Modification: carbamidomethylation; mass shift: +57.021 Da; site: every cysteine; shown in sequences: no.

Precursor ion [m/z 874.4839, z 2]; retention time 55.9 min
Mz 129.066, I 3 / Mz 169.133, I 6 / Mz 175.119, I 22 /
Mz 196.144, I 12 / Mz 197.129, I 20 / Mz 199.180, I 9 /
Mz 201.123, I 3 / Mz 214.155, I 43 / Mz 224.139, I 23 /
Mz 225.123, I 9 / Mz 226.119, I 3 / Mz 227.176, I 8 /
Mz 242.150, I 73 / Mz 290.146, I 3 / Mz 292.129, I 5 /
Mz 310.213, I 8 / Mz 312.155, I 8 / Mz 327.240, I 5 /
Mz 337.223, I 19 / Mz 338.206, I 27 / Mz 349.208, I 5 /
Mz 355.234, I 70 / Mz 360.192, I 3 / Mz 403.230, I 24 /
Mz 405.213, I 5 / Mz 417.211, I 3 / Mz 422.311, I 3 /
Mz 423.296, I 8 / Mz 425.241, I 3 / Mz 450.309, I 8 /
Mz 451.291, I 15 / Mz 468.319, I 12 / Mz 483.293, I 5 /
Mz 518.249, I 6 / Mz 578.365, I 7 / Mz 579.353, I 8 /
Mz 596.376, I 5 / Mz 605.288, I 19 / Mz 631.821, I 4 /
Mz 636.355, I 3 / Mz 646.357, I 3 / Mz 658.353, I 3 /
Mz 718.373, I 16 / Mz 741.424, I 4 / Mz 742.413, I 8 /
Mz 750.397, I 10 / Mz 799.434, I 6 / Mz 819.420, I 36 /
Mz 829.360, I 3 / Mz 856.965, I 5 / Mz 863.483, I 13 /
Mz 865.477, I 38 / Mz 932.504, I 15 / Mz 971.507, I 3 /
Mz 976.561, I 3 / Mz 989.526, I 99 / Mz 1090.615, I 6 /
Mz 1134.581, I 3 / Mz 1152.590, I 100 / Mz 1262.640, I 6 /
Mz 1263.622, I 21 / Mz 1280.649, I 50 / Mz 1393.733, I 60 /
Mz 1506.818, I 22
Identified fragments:
- 175.119: y1
- 199.180: internal LI-CO
- 201.123: internal LS
- 214.155: a2
- 224.139: b2-H2O
- 225.123: b2-NH3
- 227.176: internal LI
- 242.150: b2
- 290.146: y2
- 292.129: internal QY
- 327.240: a3
- 337.223: b3-H2O
- 338.206: b3-NH3
- 355.234: b3
- 403.230: y3
- 405.213: internal LQY
- 450.309: b4-H2O
- 451.291: b4-NH3
- 468.319: b4
- 578.365: b5-H2O
- 579.353: b5-NH3
- 596.376: b5
- 605.288: y5
- 631.821: y11-H2O(2+)
- 718.373: y6
- 741.424: b6-H2O
- 742.413: b6-NH3
- 799.434: b7-NH3
- 819.420: y7
- 865.477: precursor-H2O(2+)
- 932.504: y8
- 971.507: y9-H2O
- 989.526: y9
- 1134.581: y10-H2O
- 1152.590: y10
- 1262.640: y11-H2O
- 1263.622: y11-NH3
- 1280.649: y11
- 1393.733: y12
- 1506.818: y13
Leading candidate: QLILQYGLTLSDLDR, probability 99%
Mods: none
Calculated monoisotopic mass: 1746.9516 Da
Bonds covered: 12 of 14
From protein: Ribose-5-phosphate isomerase (RPIA, P49247)
Species: Homo sapiens
Measured neutral mass: 1746.953 Da
Order not fixed by the main ion series: Q1-L2, S11-D12

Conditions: The material is from Homo sapiens. The protease used was trypsin. The spectra were recorded with HCD fragmentation.